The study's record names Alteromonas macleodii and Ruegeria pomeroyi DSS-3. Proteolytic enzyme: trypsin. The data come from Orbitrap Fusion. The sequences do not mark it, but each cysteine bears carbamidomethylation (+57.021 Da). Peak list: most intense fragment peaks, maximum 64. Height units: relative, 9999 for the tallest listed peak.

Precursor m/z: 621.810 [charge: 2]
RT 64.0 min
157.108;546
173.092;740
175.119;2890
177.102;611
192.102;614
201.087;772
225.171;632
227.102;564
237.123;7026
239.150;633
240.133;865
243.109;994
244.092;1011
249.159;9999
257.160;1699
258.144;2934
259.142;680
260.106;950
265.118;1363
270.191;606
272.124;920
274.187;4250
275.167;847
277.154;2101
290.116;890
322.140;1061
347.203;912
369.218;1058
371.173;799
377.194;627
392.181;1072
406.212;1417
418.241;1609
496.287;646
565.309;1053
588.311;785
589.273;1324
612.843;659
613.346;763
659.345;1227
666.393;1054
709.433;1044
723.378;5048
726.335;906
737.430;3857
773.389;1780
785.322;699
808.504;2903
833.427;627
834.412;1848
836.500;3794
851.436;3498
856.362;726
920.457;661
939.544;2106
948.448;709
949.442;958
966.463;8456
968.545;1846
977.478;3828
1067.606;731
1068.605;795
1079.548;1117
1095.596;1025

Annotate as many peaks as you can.
175.119 [y1]; 347.203 [y3]; 418.241 [y4]; 565.309 [y5]; 723.378 [y7]; 851.436 [y8]; 966.463 [y9]; 1079.548 [y10]; 277.154 [b2]; 392.181 [b3]; 157.108 [y1-H2O]; 833.427 [y8-H2O]; 834.412 [y8-NH3]; 948.448 [y9-H2O]; 259.142 [b2-H2O]; 949.442 [b9-H2O]; 249.159 [a2]

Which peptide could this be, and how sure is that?
YLDQTGFAATR
Reliability: 0.99
Probably co-isolated: RIPEGLAVMQK, charge 2, m/z 621.35; its peaks: 270.191 [b2]; 406.212 [y3]; 496.287 [b4]; 666.393 [b6]; 737.430 [b7]; 836.500 [b8]; 1095.596 [b10]